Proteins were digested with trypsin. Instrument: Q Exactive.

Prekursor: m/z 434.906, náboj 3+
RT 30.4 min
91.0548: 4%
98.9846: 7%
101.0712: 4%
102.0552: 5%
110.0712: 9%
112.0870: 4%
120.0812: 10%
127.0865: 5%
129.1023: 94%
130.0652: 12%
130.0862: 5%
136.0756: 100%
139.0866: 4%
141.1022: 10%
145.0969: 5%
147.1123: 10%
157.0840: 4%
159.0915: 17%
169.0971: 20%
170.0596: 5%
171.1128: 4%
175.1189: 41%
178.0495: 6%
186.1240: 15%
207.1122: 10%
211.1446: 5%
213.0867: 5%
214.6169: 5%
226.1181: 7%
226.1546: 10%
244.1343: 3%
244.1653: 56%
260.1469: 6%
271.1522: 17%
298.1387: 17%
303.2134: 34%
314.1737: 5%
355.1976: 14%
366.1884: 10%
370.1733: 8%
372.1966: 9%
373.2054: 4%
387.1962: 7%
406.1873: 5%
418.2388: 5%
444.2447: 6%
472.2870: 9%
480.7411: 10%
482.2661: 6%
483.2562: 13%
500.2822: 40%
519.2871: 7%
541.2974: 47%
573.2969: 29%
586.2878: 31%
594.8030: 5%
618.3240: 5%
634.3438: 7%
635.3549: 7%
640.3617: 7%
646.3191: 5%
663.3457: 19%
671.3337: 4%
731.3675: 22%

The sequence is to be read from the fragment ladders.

The precursor, m/z 434.906 with charge state 3+, has neutral mass 1301.696 Da.

Stepping through the y ions from the C-terminus, beginning from water plus a proton (19.018):
y1 147.1123: +128.0945 = K
y2 244.1653: +97.0530 = P
y3 373.2054: +129.0401 = E
y4 444.2447: +71.0393 = A
y5 541.2974: +97.0527 = P
y6 640.3617: +99.0643 = V
Interval from the last y ion to the full peptide (MH+): 662.34 = a gap that this step does not resolve

Reading the b ions from the N-terminus, with a proton (1.007) as the start:
b 387.1962: +386.1889 = a gap that this step does not resolve
b 500.2822: +113.0860 = L/I
b 663.3457: +163.0635 = Y

These singly charged ions give only part of the sequence: (386.1889 Da)LYVPAEPK. Mass does not tell L from I, so L stands for either.

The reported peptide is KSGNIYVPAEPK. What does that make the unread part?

386.1889: KSGN, 386.191 by calculation
Calculated mass 1301.698 Da; observed 1301.696 Da.

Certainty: almost certain, 99%
Peak assignments:
m/z 136.0756: immonium Y
m/z 129.1023: y1-H2O
m/z 244.1653: y2
m/z 541.2974: y5
m/z 500.2822: b5
m/z 663.3457: b6
m/z 298.1387: int(PAE)
m/z 271.1522: y5²⁺
m/z 355.1976: y3-H2O
m/z 483.2562: b5-NH3
m/z 147.1123: y1
m/z 226.1546: y2-H2O
m/z 472.2870: a5
m/z 370.1733: b4-NH3
m/z 387.1962: b4
m/z 635.3549: a6
m/z 640.3617: y6
m/z 482.2661: b5-H2O
m/z 444.2447: y4
m/z 130.0862: y1-NH3
m/z 646.3191: b6-NH3
m/z 102.0552: immonium E
m/z 373.2054: y3